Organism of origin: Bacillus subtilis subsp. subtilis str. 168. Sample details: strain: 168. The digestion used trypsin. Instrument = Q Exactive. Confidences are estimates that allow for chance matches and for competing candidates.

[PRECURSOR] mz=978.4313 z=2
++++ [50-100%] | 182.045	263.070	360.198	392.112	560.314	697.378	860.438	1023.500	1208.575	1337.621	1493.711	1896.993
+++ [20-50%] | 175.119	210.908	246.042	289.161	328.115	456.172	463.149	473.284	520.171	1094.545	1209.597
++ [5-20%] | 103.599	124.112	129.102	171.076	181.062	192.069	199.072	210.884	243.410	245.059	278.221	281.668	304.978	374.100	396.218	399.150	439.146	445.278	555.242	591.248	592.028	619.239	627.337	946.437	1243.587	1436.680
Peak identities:
| m/z | ion |
|---|---|
| 1337.621 | y11+ |
| 392.112 | b3+ |
| 1023.500 | y8+ |
| 560.314 | y5+ |
| 1493.711 | y13+ |
| 360.198 | y3+ |
| 263.070 | b2+ |
| 697.378 | y6+ |
| 1208.575 | y10+ |
| 860.438 | y7+ |
| 463.149 | b4+ |
| 1094.545 | y9+ |
| 175.119 | y1+ |
| 473.284 | y4+ |
| 289.161 | y2+ |
| 328.115 | b3-CH4SO+ |
| 520.171 | b5+ |
| 456.172 | b5-CH4SO+ |
| 1436.680 | y12+ |
| 591.248 | a6+ |
| 199.072 | b2-CH4SO+ |
| 619.239 | b6+ |
| 374.100 | b3-H2O+ |
| 946.437 | precursor-CH4SO++ |
| 399.150 | b4-CH4SO+ |
| 555.242 | b6-CH4SO+ |
| 245.059 | b2-H2O+ |
Sequences that fit:
1) DM(+15.99)EAGVENAYYHSIANR - confident, 99%
Mods: oxidation on M2; Chemical formula: C82H122N24O30S; Monoisotopic mass: 1954.8479 Da; Mass error: +0.1 ppm; Matched intensity: 76%; Bonds covered: 15 of 16; Taxon: Bacillus subtilis; Precursor neutral mass: 1954.848 Da; Residues the ladder does not order: D1-M2